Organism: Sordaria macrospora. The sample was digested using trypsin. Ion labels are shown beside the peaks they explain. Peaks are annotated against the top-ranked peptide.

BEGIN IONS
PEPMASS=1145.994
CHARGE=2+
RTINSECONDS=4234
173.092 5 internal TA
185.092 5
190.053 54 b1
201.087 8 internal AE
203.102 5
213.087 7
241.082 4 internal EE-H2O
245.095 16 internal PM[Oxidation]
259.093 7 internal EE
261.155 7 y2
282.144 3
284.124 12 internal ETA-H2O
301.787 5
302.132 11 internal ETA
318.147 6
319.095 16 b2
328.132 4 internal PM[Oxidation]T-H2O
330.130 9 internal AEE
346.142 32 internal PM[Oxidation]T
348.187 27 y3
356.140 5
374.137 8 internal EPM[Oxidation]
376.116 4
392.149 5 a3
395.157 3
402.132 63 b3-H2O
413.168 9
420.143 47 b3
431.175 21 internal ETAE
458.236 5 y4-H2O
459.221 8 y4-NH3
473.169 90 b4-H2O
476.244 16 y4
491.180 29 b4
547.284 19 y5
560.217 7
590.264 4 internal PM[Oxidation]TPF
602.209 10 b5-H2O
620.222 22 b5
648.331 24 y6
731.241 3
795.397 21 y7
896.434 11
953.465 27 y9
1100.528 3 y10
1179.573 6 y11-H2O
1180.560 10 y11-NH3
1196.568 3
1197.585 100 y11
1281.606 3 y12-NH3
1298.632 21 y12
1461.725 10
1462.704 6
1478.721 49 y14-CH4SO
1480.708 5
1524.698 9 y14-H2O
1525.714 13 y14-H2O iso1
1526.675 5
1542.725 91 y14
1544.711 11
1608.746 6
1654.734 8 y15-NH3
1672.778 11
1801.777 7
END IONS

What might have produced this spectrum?
[Acetyl]-M[Oxidation]ETAEEPM[Oxidation]TPFGTFTAQSNK
Match confidence: 99%

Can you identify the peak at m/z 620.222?
Ion b5 is the peak at m/z 620.222: the first 5 residues (METAE), charge 1+.